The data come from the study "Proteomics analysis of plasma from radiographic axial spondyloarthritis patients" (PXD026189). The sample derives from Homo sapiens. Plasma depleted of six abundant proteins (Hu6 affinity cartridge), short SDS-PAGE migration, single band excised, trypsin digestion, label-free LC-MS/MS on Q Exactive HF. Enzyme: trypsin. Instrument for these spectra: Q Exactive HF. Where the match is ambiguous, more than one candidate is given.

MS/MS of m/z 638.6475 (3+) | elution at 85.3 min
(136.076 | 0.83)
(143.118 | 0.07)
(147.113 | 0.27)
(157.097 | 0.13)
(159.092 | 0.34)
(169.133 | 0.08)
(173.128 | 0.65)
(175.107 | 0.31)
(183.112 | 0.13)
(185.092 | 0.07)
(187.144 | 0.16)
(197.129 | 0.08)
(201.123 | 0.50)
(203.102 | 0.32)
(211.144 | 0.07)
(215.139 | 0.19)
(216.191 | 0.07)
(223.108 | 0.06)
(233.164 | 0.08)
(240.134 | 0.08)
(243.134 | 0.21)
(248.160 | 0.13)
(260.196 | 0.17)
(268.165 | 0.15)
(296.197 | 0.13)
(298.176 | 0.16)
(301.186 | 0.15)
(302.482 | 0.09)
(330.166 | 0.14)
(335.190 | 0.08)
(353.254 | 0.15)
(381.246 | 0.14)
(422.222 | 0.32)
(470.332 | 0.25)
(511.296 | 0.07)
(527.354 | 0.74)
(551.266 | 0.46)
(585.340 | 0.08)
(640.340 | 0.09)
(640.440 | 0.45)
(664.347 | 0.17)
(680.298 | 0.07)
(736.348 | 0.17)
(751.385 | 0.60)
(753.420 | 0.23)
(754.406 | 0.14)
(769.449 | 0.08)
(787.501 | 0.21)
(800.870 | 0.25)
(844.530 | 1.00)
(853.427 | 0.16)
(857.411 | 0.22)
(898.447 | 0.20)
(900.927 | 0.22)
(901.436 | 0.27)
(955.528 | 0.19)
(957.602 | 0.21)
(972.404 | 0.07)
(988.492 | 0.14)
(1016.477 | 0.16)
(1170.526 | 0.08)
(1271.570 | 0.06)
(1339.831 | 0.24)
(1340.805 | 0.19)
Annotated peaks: -
First choice: unidentified
Precursor neutral mass: 1912.921 Da